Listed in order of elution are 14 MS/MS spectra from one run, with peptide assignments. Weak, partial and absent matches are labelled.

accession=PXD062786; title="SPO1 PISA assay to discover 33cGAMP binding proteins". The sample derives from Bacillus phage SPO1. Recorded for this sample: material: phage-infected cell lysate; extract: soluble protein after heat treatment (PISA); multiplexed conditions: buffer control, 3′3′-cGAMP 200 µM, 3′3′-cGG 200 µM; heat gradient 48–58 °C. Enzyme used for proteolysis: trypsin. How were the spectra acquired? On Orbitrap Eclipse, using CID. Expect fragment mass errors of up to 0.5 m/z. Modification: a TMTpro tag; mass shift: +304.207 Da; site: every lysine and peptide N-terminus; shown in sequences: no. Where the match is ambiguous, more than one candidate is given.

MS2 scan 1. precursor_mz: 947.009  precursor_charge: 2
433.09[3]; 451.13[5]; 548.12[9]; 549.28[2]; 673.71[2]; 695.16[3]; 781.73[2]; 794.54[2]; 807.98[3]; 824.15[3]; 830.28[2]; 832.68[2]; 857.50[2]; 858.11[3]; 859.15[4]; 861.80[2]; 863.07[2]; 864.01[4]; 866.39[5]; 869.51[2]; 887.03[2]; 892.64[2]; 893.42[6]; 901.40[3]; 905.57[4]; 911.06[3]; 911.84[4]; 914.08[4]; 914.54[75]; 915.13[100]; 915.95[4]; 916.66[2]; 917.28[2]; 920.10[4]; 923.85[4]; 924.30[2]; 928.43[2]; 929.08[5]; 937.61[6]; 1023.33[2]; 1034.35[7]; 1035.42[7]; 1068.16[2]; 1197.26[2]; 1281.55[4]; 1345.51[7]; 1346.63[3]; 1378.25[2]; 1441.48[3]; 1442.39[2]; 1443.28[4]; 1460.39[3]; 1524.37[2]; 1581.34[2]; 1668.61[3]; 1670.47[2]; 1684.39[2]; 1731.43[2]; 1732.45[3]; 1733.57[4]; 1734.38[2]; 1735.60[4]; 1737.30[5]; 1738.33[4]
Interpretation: QDM[Oxidation]YPLSSAQK at M+1
Est. probability: 65%
Annotated peaks:
451.13	y_1
548.12	b_2
549.28	b_2+i
695.16	b_3
830.28	a_4
858.11	b_4
1034.35	y_7

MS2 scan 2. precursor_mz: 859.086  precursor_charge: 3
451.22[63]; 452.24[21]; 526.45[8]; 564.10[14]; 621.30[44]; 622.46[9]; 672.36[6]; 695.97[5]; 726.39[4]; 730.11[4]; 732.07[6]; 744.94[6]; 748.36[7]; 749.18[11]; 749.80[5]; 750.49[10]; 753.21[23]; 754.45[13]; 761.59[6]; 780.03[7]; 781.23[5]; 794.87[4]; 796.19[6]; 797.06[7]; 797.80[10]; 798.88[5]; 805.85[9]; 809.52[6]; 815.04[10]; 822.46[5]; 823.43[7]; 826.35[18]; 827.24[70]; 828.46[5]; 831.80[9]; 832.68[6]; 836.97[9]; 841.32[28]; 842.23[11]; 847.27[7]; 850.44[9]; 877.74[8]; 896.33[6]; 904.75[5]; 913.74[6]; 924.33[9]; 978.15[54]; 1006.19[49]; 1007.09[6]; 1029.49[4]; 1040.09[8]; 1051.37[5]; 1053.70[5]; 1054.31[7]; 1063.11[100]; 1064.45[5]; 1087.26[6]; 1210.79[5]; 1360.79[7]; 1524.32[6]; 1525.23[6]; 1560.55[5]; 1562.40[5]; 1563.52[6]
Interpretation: SDSDAGSYADSYSSQQGIK at M+1
Est. probability: 90%
Alternative assignments: SDSDAGSYADSYSSQQ[Deamidated]GIK [5%]
Annotated peaks under the best match:
451.22	y_1
452.24	y_1+i
526.45	y_7^2
564.10	y_2
621.30	y_3
622.46	y_3+i
749.18	y_4
753.21	b_12-18^2
780.03	b_5
805.85	b_13^2
826.35	y_12^2
836.97	b_6
924.33	b_7
1006.19	b_17^2
1051.37	y_7
1087.26	b_8

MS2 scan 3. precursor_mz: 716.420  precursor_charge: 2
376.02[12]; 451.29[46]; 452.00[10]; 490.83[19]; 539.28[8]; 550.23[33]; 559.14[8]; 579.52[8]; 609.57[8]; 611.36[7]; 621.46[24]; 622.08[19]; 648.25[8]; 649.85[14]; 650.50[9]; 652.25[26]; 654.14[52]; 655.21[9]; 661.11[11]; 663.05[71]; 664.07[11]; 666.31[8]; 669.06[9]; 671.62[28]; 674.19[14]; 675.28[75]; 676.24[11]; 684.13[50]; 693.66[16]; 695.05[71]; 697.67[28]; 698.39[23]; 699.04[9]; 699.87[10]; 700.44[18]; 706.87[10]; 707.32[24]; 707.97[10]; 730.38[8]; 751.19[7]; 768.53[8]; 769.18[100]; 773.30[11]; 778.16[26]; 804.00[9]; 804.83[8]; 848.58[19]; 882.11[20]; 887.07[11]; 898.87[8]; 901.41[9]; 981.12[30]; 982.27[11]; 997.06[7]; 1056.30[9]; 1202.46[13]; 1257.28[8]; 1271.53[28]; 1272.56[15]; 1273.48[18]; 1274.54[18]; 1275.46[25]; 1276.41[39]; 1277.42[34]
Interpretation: AYN[Deamidated]DIVK
Est. probability: 99%
Annotated peaks:
376.02	b_1
451.29	y_1
539.28	b_2
550.23	y_2
654.14	b_3
655.21	b_3+i
663.05	y_3
664.07	y_3+i
707.32	precursor-18^2
751.19	b_4-18
769.18	b_4
778.16	y_4
882.11	b_5
981.12	b_6
982.27	b_6+i
1056.30	y_6

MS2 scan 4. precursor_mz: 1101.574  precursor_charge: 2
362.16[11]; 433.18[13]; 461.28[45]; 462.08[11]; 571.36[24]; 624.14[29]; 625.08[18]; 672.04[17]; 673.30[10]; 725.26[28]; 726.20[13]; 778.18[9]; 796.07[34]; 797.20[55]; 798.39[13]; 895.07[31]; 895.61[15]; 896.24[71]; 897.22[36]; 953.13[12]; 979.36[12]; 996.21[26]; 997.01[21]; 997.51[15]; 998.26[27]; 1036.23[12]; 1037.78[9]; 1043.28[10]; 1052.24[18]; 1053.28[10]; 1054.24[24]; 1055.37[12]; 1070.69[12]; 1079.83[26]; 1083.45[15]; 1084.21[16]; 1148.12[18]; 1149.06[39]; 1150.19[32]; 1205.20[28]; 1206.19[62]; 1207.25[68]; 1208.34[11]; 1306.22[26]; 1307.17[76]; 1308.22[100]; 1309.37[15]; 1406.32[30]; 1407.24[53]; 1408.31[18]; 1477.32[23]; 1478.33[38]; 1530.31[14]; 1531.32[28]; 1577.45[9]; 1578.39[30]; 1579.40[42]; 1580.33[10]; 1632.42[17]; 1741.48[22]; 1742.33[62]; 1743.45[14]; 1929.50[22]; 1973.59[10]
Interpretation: GVYTAVTGPSYETPAEVR at M+1
Est. probability: 99%
Annotated peaks:
624.14	b_3
672.04	y_6
725.26	b_4
726.20	b_4+i
778.18	b_5-18
796.07	b_5
895.07	b_6
996.21	b_7
1148.12	y_10
1205.20	y_11
1306.22	y_12
1577.45	y_15

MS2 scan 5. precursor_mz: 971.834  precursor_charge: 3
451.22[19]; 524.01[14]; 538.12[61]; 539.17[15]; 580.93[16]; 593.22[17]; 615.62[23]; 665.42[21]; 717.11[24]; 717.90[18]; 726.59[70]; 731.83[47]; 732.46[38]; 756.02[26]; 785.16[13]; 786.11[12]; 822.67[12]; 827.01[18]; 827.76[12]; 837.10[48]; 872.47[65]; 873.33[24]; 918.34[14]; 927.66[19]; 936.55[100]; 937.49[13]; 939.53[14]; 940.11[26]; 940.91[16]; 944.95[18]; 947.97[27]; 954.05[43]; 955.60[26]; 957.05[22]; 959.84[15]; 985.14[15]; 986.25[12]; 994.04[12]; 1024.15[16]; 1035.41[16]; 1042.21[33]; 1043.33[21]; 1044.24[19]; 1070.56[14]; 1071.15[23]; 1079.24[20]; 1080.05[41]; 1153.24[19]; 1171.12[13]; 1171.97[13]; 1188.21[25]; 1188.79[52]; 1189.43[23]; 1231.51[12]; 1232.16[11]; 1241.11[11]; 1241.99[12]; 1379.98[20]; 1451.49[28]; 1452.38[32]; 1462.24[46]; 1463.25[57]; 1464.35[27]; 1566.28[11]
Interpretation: EDHVYVNSVDPLAQGGTAW[Dioxidation]SK
Est. probability: 90%
Annotated peaks:
451.22	y_1
524.01	b_6^2
538.12	y_2
539.17	y_2+i
580.93	b_7^2
726.59	y_11^2
731.83	b_10^2
756.02	y_3
785.16	b_4
827.01	y_4
837.10	b_12^2
872.47	b_13^2
936.55	b_14^2
985.14	y_6
986.25	y_6+i
1024.15	y_7-18
1042.21	y_7
1043.33	y_7+i
1079.24	b_18^2
1153.24	y_8-17
1188.79	b_19^2
1232.16	b_20^2 or y_20-17^2
1451.49	y_11
1452.38	y_11+i
1462.24	b_10

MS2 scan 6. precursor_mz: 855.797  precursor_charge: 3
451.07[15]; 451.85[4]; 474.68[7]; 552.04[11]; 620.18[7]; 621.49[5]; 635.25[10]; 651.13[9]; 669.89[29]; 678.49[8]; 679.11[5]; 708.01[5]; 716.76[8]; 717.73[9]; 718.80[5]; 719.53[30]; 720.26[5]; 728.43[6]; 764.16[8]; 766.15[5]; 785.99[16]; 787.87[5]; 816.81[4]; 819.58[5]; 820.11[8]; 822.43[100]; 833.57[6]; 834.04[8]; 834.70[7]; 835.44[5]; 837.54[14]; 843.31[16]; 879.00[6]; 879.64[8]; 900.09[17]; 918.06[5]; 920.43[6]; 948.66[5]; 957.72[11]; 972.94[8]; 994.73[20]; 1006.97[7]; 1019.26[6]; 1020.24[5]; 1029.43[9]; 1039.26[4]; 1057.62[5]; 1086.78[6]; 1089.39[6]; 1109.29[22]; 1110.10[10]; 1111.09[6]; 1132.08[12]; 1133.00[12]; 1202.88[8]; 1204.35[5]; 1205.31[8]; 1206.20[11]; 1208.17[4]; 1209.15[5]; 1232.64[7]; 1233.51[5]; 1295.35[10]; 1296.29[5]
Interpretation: EADGSIAALHSVN[Deamidated]DLDVTK at M+1
Est. probability: 90%
Annotated peaks:
451.07	y_1
552.04	y_2
620.18	b_3
635.25	b_10^2
651.13	y_3
716.76	y_10^2
719.53	b_12-18^2
764.16	b_5
766.15	y_4
785.99	b_13^2
843.31	b_14^2
900.09	b_15^2
957.72	b_16^2
972.94	y_16^2
1006.97	b_17^2
1019.26	b_8
1020.24	b_8+i
1109.29	y_7
1110.10	y_7+i
1295.35	y_9
1296.29	y_9+i

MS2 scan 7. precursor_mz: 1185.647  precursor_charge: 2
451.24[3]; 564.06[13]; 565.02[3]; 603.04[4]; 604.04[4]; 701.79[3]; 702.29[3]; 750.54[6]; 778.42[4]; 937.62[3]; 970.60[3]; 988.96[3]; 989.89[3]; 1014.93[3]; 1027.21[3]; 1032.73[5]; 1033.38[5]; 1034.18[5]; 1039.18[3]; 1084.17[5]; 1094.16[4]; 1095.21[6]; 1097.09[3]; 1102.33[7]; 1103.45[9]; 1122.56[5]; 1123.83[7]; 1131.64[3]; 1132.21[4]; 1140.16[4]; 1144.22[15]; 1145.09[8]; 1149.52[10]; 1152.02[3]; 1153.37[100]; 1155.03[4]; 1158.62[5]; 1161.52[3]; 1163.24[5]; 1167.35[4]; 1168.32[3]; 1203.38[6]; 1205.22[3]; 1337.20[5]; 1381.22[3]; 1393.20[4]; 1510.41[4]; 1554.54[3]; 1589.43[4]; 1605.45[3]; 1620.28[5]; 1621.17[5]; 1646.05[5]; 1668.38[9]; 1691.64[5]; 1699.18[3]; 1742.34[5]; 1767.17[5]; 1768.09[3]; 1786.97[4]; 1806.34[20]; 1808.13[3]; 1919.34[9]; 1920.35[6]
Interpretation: GIQVGTEIM[Oxidation]SGPEADIK at M+1
Est. probability: 99%
Annotated peaks:
451.24	y_1
750.54	y_4
1767.17	y_14
1768.09	y_14+i
1919.34	b_16
1920.35	b_16+i

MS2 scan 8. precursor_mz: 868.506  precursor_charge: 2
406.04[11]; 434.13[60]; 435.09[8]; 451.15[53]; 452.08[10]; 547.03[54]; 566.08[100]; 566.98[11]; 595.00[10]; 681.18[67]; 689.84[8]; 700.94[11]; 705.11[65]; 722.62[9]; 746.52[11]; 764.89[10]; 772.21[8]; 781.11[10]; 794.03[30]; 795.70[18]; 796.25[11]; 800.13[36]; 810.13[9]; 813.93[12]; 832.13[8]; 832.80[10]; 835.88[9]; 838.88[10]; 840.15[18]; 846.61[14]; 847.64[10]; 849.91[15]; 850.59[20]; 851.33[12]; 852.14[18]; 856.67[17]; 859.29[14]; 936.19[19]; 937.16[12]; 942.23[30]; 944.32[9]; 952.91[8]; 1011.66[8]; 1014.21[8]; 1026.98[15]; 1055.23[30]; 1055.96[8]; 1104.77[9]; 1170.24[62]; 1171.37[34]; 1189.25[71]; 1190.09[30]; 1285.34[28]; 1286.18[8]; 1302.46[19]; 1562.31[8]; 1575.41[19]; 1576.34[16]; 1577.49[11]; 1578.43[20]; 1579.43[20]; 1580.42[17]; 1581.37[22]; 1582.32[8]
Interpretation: ELPGVAALN[Deamidated]DK
Est. probability: 99%
Annotated peaks:
406.04	a_1
434.13	b_1
435.09	b_1+i
451.15	y_1
452.08	y_1+i
547.03	b_2
566.08	y_2
566.98	y_2+i
595.00	y_9^2
681.18	y_3
700.94	b_4
772.21	a_5
794.03	y_4
800.13	b_5
859.29	precursor-18^2
936.19	y_6
937.16	y_6+i
942.23	b_7
1055.23	b_8
1170.24	b_9
1171.37	b_9+i
1189.25	y_9
1190.09	y_9+i
1285.34	b_10
1286.18	b_10+i
1302.46	y_10

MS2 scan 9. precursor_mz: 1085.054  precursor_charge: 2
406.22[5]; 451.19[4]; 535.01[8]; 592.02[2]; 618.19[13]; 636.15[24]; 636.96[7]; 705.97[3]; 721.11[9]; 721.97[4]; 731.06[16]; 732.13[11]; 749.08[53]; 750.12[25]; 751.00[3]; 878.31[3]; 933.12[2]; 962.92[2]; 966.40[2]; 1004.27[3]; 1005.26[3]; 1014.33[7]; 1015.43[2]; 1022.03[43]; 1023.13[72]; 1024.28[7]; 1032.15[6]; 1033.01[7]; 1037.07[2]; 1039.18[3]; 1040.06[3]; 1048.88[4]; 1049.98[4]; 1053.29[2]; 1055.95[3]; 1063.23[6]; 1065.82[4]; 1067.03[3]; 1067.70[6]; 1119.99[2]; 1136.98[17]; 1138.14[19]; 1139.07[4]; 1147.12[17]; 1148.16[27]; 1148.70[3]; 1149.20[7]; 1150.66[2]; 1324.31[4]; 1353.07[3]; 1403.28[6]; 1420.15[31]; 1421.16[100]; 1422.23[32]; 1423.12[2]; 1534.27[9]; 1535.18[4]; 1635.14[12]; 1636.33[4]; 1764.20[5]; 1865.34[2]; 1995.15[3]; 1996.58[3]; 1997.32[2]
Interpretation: TETIPSVN[Deamidated]GSYLTYYR
Est. probability: 90%
Annotated peaks:
406.22	b_1
535.01	b_2
618.19	b_3-18
636.15	b_3
636.96	b_3+i
721.11	a_4
731.06	b_4-18
749.08	b_4
750.12	b_4+i
878.31	y_6
933.12	b_6
1005.26	y_8-17
1014.33	b_7-18
1015.43	b_7-18+i
1022.03	y_8
1032.15	b_7
1147.12	b_8
1403.28	y_12-17

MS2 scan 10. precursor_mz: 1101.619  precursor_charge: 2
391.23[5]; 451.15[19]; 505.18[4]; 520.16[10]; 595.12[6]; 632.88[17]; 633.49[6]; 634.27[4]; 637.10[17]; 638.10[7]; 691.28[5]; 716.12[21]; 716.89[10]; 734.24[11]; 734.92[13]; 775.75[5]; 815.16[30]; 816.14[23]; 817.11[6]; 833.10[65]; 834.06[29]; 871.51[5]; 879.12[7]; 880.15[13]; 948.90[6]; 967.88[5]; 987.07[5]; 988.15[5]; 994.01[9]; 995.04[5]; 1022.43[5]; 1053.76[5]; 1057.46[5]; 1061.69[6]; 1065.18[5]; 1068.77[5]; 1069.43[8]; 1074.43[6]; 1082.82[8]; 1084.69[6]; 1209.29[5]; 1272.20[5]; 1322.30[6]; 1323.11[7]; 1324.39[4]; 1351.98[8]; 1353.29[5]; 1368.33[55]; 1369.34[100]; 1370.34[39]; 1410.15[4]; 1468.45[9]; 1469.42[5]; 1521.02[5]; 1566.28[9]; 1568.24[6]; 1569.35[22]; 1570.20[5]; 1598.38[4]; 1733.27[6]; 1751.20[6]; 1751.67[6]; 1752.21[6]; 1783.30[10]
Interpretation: NTITVPYNDLESVK at M+1
Est. probability: 98%
Annotated peaks:
391.23	a_1
451.15	y_1
520.16	b_2
637.10	y_3
638.10	y_3+i
716.12	b_4-18
734.24	b_4
815.16	b_5-18
833.10	b_5
834.06	b_5+i
1368.33	y_9

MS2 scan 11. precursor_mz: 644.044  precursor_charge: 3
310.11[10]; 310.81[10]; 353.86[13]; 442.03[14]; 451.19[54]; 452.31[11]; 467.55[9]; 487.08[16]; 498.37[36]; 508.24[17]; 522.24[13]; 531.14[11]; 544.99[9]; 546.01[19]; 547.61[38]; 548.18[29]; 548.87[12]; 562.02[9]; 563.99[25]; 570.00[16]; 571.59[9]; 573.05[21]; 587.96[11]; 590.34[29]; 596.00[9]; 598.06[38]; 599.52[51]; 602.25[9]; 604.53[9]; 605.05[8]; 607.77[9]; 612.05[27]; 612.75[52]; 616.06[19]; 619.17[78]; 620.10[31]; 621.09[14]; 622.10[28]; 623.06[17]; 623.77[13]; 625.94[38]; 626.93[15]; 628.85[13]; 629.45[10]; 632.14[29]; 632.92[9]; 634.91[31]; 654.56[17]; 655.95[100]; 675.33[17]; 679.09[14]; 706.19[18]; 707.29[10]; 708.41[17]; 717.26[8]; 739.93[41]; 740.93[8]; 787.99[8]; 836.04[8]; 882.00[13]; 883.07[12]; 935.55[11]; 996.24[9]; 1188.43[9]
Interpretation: SDYLVIVESPAK at M+1
Est. probability: 90%
Annotated peaks:
310.11	y_3^2
451.19	y_1
452.31	y_1+i
467.55	y_6^2
498.37	b_6^2
522.24	y_2
547.61	b_7^2
602.25	y_3-17
612.75	b_8^2
619.17	y_3
620.10	y_3+i
655.95	b_9^2
706.19	y_4
707.29	y_4+i
739.93	b_11^2

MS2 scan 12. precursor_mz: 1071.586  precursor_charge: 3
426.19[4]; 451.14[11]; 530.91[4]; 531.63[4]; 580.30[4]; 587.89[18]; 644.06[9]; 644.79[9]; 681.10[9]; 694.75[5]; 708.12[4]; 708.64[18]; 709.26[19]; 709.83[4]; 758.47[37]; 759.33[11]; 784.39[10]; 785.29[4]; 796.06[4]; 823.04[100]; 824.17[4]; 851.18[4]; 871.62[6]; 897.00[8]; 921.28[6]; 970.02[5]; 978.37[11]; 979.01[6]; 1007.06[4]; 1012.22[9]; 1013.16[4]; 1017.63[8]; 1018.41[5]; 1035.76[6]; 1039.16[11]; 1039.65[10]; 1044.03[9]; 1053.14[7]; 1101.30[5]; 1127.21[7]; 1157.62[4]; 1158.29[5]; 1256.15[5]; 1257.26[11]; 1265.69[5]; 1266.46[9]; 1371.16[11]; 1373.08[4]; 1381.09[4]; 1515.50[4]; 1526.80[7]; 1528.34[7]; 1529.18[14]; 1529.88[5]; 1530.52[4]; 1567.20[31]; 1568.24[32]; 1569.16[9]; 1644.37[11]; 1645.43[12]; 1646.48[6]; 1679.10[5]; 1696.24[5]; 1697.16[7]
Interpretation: NKPILLEVEPVDEDDTDTEK at M+1
Est. probability: 99%
Annotated peaks:
426.19	b_2^2
451.14	y_1
580.30	y_2
587.89	b_5^2
644.79	b_6^2
681.10	y_3
709.26	b_7^2
758.47	b_8^2
784.39	y_11^2
796.06	y_4
823.04	b_9^2
851.18	b_2
871.62	b_10^2
978.37	b_12^2
1012.22	y_6
1013.16	y_6+i
1127.21	y_7
1256.15	y_8
1266.46	b_17^2
1371.16	y_9
1381.09	b_19^2

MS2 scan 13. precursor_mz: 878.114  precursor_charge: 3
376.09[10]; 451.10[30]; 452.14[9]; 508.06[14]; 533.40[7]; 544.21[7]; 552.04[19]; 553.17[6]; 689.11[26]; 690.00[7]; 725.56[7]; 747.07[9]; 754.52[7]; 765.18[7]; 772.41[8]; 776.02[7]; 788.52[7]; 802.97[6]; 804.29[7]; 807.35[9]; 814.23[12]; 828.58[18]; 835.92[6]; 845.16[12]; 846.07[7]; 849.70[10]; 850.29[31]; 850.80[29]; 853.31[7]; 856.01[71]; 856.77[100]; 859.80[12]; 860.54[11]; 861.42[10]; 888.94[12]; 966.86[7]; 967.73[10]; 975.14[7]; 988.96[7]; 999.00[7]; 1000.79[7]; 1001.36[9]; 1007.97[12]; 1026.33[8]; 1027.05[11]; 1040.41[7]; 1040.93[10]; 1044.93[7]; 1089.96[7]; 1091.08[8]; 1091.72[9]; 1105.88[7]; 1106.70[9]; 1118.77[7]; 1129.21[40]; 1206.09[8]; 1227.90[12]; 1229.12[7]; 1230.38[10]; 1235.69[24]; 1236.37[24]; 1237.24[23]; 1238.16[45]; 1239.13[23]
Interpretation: DENLIEAFTNDM[Oxidation]DIHTK at M+2
Est. probability: 40%
Annotated peaks:
451.10	y_1
452.14	y_1+i
552.04	y_2
553.17	y_2+i
689.11	y_3
690.00	y_3+i
776.02	b_4
1001.36	b_6-17
1105.88	y_16^2
1236.37	b_8
1237.24	b_8+i

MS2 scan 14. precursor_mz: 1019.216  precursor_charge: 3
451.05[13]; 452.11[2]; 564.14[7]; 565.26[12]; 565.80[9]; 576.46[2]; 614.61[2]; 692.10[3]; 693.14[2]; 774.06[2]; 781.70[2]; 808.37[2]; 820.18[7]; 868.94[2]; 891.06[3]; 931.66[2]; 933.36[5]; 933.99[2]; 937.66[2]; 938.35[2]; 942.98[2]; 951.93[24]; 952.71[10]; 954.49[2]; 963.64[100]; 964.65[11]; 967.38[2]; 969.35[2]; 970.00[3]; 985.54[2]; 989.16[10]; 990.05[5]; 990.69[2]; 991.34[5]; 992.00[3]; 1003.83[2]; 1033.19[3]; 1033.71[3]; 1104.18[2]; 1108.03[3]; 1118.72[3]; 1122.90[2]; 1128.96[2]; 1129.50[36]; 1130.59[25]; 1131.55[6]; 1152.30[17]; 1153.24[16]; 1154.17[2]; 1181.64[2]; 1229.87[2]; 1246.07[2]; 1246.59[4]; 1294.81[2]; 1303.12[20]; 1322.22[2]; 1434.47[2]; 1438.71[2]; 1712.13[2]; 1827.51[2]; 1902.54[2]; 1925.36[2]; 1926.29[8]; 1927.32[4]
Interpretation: NEGADVVYPAGDGYNVPVIQQIK at M+1
Est. probability: 80%
Alternative assignments: N[Deamidated]EGADVVYPAGDGYNVPVIQQIK [10%]
Annotated peaks under the best match:
451.05	y_1
452.11	y_1+i
564.14	y_2
565.26	y_7^2
614.61	y_8^2
692.10	y_3
781.70	y_11^2
820.18	y_4
933.36	y_5
951.93	y_15^2
963.64	b_16^2
989.16	b_7
990.05	b_7+i
1033.19	y_16^2
1129.50	y_7
1130.59	y_7+i
1152.30	b_8
1303.12	b_22^2